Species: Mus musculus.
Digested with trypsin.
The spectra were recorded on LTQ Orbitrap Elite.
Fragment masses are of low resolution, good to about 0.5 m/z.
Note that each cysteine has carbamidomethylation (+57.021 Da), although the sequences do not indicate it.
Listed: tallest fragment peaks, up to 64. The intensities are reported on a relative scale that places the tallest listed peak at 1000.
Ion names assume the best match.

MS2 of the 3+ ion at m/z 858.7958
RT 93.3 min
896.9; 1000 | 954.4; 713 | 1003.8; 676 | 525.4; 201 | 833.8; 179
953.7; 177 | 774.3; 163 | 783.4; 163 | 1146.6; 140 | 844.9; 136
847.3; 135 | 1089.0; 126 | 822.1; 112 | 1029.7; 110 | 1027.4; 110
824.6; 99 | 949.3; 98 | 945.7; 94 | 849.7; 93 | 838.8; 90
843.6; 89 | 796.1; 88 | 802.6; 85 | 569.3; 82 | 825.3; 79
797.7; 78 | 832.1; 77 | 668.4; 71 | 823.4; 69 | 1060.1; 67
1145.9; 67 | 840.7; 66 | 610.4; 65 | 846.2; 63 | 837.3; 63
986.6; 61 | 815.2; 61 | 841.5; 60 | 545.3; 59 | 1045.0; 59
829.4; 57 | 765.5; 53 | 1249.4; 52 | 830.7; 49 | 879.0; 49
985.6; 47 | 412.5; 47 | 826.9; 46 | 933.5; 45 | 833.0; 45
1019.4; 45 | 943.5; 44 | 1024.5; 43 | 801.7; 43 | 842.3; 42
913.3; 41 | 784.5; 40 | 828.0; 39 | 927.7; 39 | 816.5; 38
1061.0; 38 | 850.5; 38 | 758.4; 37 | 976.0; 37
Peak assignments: 525.4 is y9^2+; 774.3 is y14^2+; 824.6 is y15^2+ +T; 896.9 is y17^2+ +GS; 954.4 is y18^2+ +N[Deamidated]; 1003.8 is y19^2+ +V; 1060.1 is y20^2+ +L; 1089.0 is y21^2+ +G; 1146.6 is y22^2+ +D; 569.3 is b6; 668.4 is b7 +V; 783.4 is b8 +N[Deamidated]; 927.7 is b10 +GS; 784.5 is b8 isotope
Best match: GLLDGLVN[Deamidated]GSTPMVGIPEPPRLQGR, almost certain, 98%
Monoisotopic mass: 2573.3636 Da
Intensity explained: 51%
Cleavages seen: 9 of 24
Measured neutral mass: 2573.366 Da